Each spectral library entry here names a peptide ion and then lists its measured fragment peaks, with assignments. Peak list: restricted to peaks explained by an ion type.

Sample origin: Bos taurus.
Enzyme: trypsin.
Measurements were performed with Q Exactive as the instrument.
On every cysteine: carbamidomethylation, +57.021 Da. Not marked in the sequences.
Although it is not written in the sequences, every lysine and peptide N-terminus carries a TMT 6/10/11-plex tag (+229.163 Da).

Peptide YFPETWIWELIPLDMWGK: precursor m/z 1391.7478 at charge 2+
102.055=3.7 [imm(E)]
120.081=24.5 [imm(F)]
136.076=16.5 [imm(Y)]
159.092=13.9 [imm(W)]
230.170=100.0 [whole tag]
365.239=7.2 [a1]
376.276=26.7 [y1]
393.234=22.1 [b1]
433.298=13.9 [y2]
512.307=4.3 [a2]
540.303=18.5 [b2]
619.379=10.8 [y3]
750.422=14.7 [y4]
766.389=10.8 [b4]
839.448=4.0 [a5]
865.444=3.6 [y5]
867.453=10.8 [b5]
1025.525=4.1 [a6]
1053.512=9.2 [b6]
1075.580=36.7 [y7]
1166.599=5.3 [b7]
1352.688=6.2 [b8]
1594.791=5.0 [b10]
1616.841=4.0 [y11]
1617.843=5.2 [y11 iso1]
1707.887=5.2 [b11]
Posterior probability: 90%

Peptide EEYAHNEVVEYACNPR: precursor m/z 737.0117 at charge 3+
102.055=5.1 [imm(E)]
110.072=100.0 [imm(H)]
112.087=2.1 [imm(R-NH3)]
133.043=5.3 [imm(C(cam))]
136.076=7.9 [imm(Y)]
175.119=9.5 [y1]
230.171=32.0 [whole tag]
244.093=3.7 [int NE]
252.109=2.6 [int HN]
255.145=6.6 [y2-NH3]
272.172=5.2 [y2]
331.218=2.4 [a1]
359.213=4.2 [b1]
369.188=2.1 [y3-NH3]
430.210=12.5 [b5²⁺]
460.261=3.6 [a2]
487.232=15.6 [b6²⁺]
488.254=8.2 [b2]
546.246=2.2 [y4]
551.754=22.0 [b7²⁺]
601.290=5.7 [b8²⁺]
617.282=5.5 [y5]
623.322=3.2 [a3]
651.320=11.9 [b3]
694.357=3.0 [a4]
722.355=22.8 [b4]
780.345=7.0 [y6]
859.415=3.3 [b5]
909.386=10.3 [y7]
955.442=7.8 [b6-H2O]
1008.455=14.7 [y8]
1107.517=4.6 [y9]
1236.562=2.9 [y10]
1350.615=3.2 [y11]
Posterior probability: 99%

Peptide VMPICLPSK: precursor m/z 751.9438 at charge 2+
104.053=1.7 [imm(M)]
133.043=4.1 [imm(C(cam))]
230.170=100.0 [whole tag]
301.243=15.2 [a1]
329.239=28.7 [b1]
342.183=2.6 [int MPI]
371.175=6.0 [int PIC]
376.276=25.5 [y1]
432.286=3.4 [a2]
460.279=20.1 [b2]
463.308=4.1 [y2]
560.362=25.6 [y3]
670.416=3.0 [b4]
833.477=5.1 [y5]
943.522=3.0 [b6]
946.562=1.6 [y6]
1043.612=9.6 [y7]
1174.652=2.8 [y8]
Posterior probability: 99%